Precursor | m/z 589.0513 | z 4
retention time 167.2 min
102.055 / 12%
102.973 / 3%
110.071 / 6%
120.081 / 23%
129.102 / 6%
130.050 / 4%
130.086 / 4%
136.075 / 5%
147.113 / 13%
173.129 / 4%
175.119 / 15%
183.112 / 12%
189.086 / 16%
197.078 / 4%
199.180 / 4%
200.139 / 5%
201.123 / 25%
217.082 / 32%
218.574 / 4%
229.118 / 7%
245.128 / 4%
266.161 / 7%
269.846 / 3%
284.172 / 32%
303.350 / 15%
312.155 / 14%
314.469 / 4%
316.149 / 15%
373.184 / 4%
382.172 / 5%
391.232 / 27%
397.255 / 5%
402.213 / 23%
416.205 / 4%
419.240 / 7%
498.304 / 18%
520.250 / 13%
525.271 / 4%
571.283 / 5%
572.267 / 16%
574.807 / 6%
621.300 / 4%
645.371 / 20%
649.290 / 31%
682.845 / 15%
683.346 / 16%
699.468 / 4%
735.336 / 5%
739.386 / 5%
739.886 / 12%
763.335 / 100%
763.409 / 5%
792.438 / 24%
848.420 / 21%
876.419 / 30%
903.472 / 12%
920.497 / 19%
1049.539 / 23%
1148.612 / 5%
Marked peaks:
* 102.055 = immonium E
* 110.071 = immonium H
* 120.081 = immonium F
* 129.102 = y1-H2O
* 130.086 = y1-NH3
* 147.113 = y1
* 173.129 = internal-LS-CO
* 183.112 = internal-LS-H2O
* 189.086 = internal-SE-CO
* 201.123 = internal-LS
* 217.082 = internal-SE
* 229.118 = internal-EV
* 266.161 = y2-H2O
* 284.172 = y2
* 316.149 = internal-SEV
* 373.184 = b3
* 382.172 = b6²⁺
* 397.255 = y3
* 498.304 = y4
* 520.250 = b4
* 525.271 = y8²⁺
* 574.807 = y9²⁺
* 621.300 = a5
* 645.371 = y5
* 649.290 = b5
* 682.845 = y11²⁺
* 683.346 = y11²⁺ M+1
* 735.336 = a6
* 739.386 = y12²⁺
* 763.335 = b6
* 792.438 = y6
* 848.420 = a7
* 876.419 = b7
* 903.472 = y7-NH3
* 920.497 = y7
* 1049.539 = y8
* 1148.612 = y9
Best candidate: TRDFENILSEVEQFFTIHK (99%)
Precursor mass error: +0.5 ppm
Explained intensity: 76%
Neutral mass: 2352.176 Da
Order taken from the database: T1-D3, S9-E10

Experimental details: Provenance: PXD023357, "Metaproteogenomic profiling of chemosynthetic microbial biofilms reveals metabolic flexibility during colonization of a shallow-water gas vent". Recorded for this sample: organism: microbial mat metagenome (Epsilon- and Gammaproteobacteria); material: filamentous microbial biofilm; setting: shallow-water marine gas vent, about 3 m depth; extract: total protein, Laemmli buffer and urea, in-gel trypsin digest; method: label-free nanoLC-MS/MS, C18, Q Exactive HF, data-dependent acquisition. For digestion, trypsin was used.